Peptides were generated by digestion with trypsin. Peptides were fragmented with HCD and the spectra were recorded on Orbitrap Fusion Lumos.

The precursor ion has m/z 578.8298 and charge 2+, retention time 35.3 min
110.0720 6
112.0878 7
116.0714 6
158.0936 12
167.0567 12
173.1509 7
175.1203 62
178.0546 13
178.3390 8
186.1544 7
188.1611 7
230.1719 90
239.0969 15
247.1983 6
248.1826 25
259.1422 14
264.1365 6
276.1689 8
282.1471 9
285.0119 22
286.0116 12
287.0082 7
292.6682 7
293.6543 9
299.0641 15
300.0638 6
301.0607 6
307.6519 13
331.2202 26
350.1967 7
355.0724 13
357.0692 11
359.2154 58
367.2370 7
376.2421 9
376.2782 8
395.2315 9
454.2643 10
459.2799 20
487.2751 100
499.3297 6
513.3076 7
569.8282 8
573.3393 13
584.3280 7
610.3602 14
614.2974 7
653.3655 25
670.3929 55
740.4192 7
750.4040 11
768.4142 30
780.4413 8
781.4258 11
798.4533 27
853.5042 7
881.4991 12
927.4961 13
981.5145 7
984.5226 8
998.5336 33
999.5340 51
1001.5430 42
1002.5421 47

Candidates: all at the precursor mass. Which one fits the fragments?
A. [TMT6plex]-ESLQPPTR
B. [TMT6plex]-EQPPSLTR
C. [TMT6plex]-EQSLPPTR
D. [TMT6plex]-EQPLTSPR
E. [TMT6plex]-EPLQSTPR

B; [TMT6plex]-EQPPSLTR. b and y ions that find a matching peak: 5 for A, 10 for B, 7 for C, 7 for D and 3 for E.

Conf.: 99%
Ions assigned: 487.2751: b2, 230.1719: tag ion, 175.1203: y1, 359.2154: b1, 670.3929: y6, 768.4142: b5, 798.4533: y7, 331.2202: a1, 653.3655: y6-NH3, 459.2799: a2, 259.1422: y2-NH3, 573.3393: y5, 158.0936: y1-NH3, 881.4991: b6, 781.4258: y7-NH3, 750.4040: b5-H2O, 395.2315: PPSL internal, 282.1471: PPS internal, 780.4413: y7-H2O, 569.8282: precursor-H2O 2+, 276.1689: y2, 740.4192: a5, 112.0878: imm(R-NH3), 853.5042: a6, 584.3280: b3, 264.1365: PPS-H2O internal